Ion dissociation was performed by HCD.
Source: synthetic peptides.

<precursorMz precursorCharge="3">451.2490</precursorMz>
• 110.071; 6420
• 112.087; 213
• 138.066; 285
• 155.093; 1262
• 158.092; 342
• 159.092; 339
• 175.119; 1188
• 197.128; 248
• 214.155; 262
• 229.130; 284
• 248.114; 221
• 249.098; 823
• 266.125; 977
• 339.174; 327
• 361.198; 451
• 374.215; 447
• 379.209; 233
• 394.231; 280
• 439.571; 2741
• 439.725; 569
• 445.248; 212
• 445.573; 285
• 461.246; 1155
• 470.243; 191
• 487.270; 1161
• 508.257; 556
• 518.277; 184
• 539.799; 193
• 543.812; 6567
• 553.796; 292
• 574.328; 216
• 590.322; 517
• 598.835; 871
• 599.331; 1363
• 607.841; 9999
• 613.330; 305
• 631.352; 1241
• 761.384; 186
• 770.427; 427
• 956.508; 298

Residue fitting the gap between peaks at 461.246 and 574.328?
The interval measures 113.082 and matches leucine or isoleucine (L/I), residue mass 113.084.

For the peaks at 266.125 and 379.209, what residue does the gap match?
Measured gap 113.084 versus residue mass 113.084: a match to leucine or isoleucine (L/I).

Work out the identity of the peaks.
imm H (110.071), imm R-NH3 (112.087), y1-NH3 (158.092), imm W (159.092), y1 (175.119), y2-NH3 (229.130), b2-H2O (248.114), b2-NH3 (249.098), b2 (266.125), b5²⁺ (361.198), y4 (374.215), b3 (379.209), y8²⁺ (394.231), precursor-H2O³⁺ (445.248), precursor-NH3³⁺ (445.573), y5 (461.246), y9²⁺ (487.270), b9²⁺ (518.277), y10²⁺ (543.812), b10²⁺ (553.796), y6 (574.328), y11-H2O²⁺ (598.835), y11-NH3²⁺ (599.331), y11²⁺ (607.841), y7 (631.352), b6-NH3 (761.384), y8-NH3 (770.427), y9-NH3 (956.508)

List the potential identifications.
HQLWRGLSGAAR [almost certain]

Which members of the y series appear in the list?
y1, y4, y5, y6, y7, y8, y9, y10 and y11.

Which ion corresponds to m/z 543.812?
m/z 543.812, ion y10²⁺, the last 10 residues (LWRGLSGAAR), charge 2+.

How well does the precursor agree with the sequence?
The calculated m/z comes out at 451.2496, for an error of -1.3 ppm.